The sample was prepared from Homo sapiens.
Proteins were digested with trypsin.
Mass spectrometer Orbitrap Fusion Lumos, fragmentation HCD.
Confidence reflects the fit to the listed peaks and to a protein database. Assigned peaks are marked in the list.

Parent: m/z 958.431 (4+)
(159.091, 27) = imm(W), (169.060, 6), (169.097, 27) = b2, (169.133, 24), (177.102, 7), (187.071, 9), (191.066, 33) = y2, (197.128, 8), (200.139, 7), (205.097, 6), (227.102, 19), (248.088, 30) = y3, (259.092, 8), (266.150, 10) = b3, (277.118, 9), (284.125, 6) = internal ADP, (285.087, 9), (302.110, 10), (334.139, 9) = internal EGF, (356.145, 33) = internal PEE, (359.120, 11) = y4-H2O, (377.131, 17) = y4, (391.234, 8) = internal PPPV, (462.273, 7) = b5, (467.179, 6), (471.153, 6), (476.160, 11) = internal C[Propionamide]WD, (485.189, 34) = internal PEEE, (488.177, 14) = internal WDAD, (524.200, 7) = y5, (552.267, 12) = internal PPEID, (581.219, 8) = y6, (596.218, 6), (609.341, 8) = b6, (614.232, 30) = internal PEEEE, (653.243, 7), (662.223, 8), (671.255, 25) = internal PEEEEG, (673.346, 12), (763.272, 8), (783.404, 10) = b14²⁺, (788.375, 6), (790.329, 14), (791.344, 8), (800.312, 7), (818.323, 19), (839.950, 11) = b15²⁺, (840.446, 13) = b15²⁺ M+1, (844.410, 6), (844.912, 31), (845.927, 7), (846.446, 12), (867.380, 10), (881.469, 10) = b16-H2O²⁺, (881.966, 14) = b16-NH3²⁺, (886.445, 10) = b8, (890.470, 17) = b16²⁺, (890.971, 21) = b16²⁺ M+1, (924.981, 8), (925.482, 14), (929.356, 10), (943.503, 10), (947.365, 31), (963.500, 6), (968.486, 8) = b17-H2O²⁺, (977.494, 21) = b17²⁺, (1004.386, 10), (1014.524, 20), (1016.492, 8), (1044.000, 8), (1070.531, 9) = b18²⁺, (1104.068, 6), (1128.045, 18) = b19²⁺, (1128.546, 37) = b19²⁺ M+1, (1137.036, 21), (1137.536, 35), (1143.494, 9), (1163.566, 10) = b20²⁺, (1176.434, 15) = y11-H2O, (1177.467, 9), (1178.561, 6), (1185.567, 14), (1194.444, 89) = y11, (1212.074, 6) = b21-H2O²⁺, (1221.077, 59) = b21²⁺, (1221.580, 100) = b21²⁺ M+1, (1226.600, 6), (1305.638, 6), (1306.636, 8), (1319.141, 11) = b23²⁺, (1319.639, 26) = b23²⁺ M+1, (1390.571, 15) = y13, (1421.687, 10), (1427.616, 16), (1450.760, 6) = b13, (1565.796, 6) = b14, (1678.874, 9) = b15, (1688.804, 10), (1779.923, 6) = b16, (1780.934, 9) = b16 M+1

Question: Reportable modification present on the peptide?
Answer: Modified: yes (propionamide on C17).

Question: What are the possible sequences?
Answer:
- APPPVFYNKPPEIDITC[Propionamide]WDADPVPEEEEGFEGGD (confidence 0.90)

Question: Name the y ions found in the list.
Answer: y2, y3, y4, y5, y6, y11 and y13.

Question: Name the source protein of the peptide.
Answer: Drebrin (DBN1, Q16643), residues 616 to 649.

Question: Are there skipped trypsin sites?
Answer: No.